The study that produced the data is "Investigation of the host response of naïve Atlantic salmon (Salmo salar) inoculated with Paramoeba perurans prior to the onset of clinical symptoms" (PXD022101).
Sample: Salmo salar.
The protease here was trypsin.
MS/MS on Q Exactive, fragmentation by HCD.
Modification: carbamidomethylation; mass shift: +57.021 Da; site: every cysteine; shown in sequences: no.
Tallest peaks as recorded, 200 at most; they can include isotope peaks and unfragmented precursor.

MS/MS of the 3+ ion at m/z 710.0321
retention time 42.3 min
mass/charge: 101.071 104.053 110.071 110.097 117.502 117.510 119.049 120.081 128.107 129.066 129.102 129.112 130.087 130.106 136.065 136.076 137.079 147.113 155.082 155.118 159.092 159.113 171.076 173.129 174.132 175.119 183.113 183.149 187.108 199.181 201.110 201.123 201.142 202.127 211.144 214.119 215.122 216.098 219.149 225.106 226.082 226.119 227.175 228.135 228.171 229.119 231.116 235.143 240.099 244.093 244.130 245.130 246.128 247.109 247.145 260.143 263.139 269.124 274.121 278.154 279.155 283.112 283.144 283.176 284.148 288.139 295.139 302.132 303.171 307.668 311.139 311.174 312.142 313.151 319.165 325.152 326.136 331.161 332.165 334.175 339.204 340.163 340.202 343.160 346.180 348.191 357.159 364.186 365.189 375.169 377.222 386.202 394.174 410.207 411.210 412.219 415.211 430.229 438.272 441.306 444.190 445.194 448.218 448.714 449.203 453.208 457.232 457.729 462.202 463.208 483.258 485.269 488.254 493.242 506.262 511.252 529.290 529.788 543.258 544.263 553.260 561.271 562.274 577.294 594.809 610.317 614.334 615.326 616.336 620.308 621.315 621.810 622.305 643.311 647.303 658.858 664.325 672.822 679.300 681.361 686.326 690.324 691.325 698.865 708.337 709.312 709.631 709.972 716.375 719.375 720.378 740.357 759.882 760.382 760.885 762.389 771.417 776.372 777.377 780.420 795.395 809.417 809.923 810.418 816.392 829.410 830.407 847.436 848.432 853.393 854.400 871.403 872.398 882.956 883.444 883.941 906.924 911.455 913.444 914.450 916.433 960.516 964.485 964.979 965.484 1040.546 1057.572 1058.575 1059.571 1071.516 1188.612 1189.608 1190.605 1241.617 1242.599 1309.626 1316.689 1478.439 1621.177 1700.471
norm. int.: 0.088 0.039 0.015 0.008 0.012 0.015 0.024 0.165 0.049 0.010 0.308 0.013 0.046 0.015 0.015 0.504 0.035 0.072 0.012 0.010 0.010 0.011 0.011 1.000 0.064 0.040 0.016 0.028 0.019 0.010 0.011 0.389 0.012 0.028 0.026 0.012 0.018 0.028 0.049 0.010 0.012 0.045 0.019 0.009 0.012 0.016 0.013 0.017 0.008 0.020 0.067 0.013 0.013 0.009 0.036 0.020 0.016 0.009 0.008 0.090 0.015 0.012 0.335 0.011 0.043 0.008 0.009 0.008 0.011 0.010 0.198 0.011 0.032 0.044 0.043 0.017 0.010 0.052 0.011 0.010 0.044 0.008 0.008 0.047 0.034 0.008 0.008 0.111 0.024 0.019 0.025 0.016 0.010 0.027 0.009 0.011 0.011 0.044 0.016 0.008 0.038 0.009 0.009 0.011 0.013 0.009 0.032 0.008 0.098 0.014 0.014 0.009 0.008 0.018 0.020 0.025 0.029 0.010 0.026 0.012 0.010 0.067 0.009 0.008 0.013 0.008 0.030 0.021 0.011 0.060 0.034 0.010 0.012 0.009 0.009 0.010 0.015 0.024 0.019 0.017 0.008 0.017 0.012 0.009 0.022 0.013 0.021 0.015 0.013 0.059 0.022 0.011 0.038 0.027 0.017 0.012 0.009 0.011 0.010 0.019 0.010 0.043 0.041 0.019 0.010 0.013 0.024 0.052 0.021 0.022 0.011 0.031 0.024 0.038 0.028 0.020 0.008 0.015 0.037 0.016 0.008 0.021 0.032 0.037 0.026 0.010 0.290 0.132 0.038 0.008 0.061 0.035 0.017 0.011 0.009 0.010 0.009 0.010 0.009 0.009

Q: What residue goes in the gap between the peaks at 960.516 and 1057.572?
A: The gap comes to 97.056. The residue that fits is proline (P), residue mass 97.053.

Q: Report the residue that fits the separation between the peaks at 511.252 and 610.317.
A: The gap is 99.065, which matches valine (V), residue mass 99.068.

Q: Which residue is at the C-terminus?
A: The residue is lysine (K).

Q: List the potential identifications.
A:
- TVYFVSDKMPLQVNEVMK - 0.99

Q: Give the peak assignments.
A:
101.071 immonium Q
104.053 immonium M
120.081 immonium F
129.102 y1-H2O
130.087 y1-NH3
130.106 y1-H2O+i
136.076 immonium Y
137.079 immonium Y+i
147.113 y1
159.113 int. VS-CO
173.129 a2
174.132 a2+i
183.113 b2-H2O
183.149 int. PL-CO
187.108 int. VS
201.123 b2
202.127 b2+i
211.144 int. PL
214.119 int. VN
216.098 int. NE-CO
219.149 int. FV-CO
226.082 int. NE-H2O
228.135 int. QV
229.119 int. EV
231.116 int. VM
235.143 int. VY-CO
244.093 int. NE
244.130 int. DK
247.145 int. FV
260.143 y2-H2O
263.139 int. VY
278.154 y2
279.155 y2+i
283.144 int. YF-CO
284.148 int. YF-CO+i
302.132 int. VSD
311.139 int. YF
312.142 int. YF+i
313.151 int. SDK-H2O
325.152 int. VNE-H2O
331.161 int. SDK
332.165 int. SDK+i
334.175 int. FVS
339.204 int. PLQ
343.160 int. VNE
346.180 b3-H2O
364.186 b3
365.189 b3+i
375.169 int. DKM
377.222 y3
410.207 int. VYF
411.210 int. VYF+i
415.211 y7-H2O²⁺
430.229 int. VSDK
438.272 int. PLQV
449.203 int. FVSD
462.202 int. SDKM
463.208 int. SDKM+i
483.258 a4
488.254 y4-H2O
493.242 b4-H2O
506.262 y4
511.252 b4
529.290 y9²⁺
529.788 y9²⁺+i
594.809 y10²⁺
610.317 b5
620.308 y5
621.315 y5+i
658.858 y11²⁺
681.361 int. PLQVNE
716.375 y12²⁺
719.375 y6
720.378 y6+i
759.882 y13²⁺
760.382 y13²⁺+i
760.885 y13²⁺+2i
809.417 y14²⁺
809.923 y14²⁺+i
810.418 y14²⁺+2i
830.407 y7-NH3
847.436 y7
848.432 y7+i
882.956 y15²⁺
960.516 y8
964.485 y16²⁺
964.979 y16²⁺+i
965.484 y16²⁺+2i
1040.546 y9-NH3
1057.572 y9
1058.575 y9+i
1059.571 y9+2i
1071.516 b9
1188.612 y10
1189.608 y10+i
1190.605 y10+2i

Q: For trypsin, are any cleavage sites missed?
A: Total missed: 1 (after K8).

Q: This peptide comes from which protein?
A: Apolipoprotein B-100 (LOC123723740, A0A1S3M8S7), residues 689 to 706 (not unique: other genes encoding it, 1).

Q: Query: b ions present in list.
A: b2, b3, b4, b5 and b9.

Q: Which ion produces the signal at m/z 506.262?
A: The ion y4 accounts for m/z 506.262: the last 4 residues (EVMK), charge 1+.